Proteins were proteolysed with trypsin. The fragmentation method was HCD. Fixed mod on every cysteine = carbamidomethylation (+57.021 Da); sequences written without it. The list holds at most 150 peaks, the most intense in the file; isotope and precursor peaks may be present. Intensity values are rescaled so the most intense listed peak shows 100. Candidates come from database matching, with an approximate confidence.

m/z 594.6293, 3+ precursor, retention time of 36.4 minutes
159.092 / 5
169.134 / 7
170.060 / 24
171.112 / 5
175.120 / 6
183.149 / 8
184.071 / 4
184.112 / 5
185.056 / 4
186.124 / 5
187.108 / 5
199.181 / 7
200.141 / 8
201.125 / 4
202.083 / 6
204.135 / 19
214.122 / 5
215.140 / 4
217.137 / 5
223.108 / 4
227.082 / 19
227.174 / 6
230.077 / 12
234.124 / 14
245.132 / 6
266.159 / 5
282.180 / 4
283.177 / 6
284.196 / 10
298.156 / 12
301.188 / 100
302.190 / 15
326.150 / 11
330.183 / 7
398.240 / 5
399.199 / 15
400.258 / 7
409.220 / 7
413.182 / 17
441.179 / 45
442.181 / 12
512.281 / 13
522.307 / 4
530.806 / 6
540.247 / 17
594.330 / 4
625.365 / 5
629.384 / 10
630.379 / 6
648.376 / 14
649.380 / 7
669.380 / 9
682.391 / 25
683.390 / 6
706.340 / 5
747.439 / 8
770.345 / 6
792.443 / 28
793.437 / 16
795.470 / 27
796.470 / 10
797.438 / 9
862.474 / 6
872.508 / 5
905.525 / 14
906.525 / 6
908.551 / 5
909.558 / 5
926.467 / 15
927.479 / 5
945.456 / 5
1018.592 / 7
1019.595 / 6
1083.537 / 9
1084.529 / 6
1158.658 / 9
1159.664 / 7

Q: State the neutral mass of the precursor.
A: 1780.866 Da = 3 × (m/z − 1.00728).

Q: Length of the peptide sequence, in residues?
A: Its length is 16 residues.

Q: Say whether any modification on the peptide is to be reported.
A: None to report.

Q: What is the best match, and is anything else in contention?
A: NDGSSYSYILGILHDK
ID confidence: almost certain

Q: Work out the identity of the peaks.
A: 202.083 a2, 230.077 b2, 398.240 y7^2+, 399.199 y3, 512.281 y4, 625.365 y5, 682.391 y6, 683.390 y6 13C, 795.470 y7, 796.470 y7 13C, 908.551 y8, 909.558 y8 13C, 1158.658 y10, 1159.664 y10 13C

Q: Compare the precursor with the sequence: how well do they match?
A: By calculation the m/z is 594.6283, which means an error of +1.6 ppm.

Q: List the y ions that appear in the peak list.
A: y3, y4, y5, y6, y7, y8 and y10.

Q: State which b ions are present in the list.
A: b2.